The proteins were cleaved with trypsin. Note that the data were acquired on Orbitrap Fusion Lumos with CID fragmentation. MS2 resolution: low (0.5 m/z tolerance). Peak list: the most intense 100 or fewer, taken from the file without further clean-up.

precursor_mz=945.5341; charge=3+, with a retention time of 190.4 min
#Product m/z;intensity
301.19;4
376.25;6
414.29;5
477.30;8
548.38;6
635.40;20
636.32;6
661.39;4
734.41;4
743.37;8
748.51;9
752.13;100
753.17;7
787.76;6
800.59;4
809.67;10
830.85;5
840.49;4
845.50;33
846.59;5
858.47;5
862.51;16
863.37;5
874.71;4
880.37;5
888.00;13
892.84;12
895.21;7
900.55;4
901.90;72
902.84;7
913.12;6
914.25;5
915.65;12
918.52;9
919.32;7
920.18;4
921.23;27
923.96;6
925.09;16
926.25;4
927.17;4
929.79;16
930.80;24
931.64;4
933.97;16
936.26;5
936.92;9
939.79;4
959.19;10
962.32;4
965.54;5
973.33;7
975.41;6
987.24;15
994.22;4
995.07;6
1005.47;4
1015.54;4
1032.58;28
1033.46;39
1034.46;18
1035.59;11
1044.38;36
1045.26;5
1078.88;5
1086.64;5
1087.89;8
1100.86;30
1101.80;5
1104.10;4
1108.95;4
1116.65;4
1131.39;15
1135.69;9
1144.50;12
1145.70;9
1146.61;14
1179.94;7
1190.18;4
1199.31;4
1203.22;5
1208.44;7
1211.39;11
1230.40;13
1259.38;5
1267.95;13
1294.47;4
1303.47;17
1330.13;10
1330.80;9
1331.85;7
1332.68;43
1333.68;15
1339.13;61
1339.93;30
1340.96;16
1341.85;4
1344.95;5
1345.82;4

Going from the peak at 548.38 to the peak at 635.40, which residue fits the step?
They sit 87.02 apart, and that matches serine (S) (residue mass 87.03).

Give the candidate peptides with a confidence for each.
(tmt)-ALC(cam)SQEDIADK(tmt)LGLNISATK(tmt)
Confidence: confident

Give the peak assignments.
301.19 (b1), 376.25 (y1), 414.29 (b2), 477.30 (y2), 548.38 (y3), 635.40 (y4), 636.32 (y4 isotope), 661.39 (b4), 748.51 (y5), 752.13 (y10(2+)), 809.67 (y11(2+)), 862.51 (y6), 863.37 (y6 isotope), 901.90 (b12(2+) or y13(2+)), 918.52 (b6), 930.80 (b13(2+)), 959.19 (y14(2+)), 987.24 (b14(2+)), 1032.58 (y8), 1033.46 (b7), 1034.46 (b7 isotope), 1044.38 (b15(2+)), 1087.89 (y16(2+)), 1100.86 (b16(2+)), 1131.39 (y17(2+)), 1144.50 (b17(2+)), 1145.70 (y9), 1146.61 (b8), 1211.39 (y18(2+)), 1230.40 (b19(2+)), 1267.95 (y19(2+)), 1332.68 (b10), 1333.68 (b10 isotope)